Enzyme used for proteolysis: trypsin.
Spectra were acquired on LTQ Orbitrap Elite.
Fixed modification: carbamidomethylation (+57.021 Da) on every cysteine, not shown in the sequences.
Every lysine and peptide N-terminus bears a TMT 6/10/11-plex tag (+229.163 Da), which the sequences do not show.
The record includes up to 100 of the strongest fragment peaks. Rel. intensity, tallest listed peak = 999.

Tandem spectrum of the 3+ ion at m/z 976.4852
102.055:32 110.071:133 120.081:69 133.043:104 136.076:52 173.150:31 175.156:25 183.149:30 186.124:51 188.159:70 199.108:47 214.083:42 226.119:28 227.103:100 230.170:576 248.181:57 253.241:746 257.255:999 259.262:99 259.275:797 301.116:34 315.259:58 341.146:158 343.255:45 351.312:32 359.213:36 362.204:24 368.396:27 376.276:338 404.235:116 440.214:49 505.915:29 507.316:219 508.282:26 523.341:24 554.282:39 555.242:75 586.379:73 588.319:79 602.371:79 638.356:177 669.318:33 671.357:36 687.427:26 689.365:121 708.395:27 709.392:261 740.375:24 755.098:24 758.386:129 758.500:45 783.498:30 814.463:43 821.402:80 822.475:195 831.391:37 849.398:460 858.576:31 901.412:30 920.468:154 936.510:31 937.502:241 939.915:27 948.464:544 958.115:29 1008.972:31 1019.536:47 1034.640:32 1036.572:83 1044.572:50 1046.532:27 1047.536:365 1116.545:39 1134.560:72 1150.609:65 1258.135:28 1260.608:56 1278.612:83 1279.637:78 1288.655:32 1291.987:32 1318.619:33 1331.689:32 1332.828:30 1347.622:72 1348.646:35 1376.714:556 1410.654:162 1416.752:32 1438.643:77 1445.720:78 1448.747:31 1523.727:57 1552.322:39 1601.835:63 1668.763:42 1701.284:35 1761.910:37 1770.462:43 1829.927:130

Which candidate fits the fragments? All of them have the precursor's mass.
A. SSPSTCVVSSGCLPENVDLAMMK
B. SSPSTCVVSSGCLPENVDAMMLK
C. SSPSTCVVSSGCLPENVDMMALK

(A)

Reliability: 0.99
Ion assignments: 230.170 is tag ion, 1376.714 is y10, 948.464 is b7, 849.398 is b6, 1047.536 is b8, 376.276 is y1, 709.392 is y4, 937.502 is y6, 507.316 is y2, 822.475 is y5, 638.356 is y3, 1410.654 is a12, 341.146 is int. PEN, 920.468 is y6-NH3, 689.365 is b5, 404.235 is b2, 133.043 is immonium C(cam), 227.103 is int. PE, 1278.612 is b11, 1036.572 is y7, 821.402 is a6, 588.319 is b4, 1279.637 is y9, 1438.643 is b12, 555.242 is int. PENVD, 1134.560 is b9, 1150.609 is y8, 1260.608 is b11-H2O, 440.214 is int. PENV, 199.108 is int. PE-CO, 1019.536 is y7-NH3, 1116.545 is b9-H2O, 831.391 is b6-H2O, 671.357 is b5-H2O, 102.055 is immonium E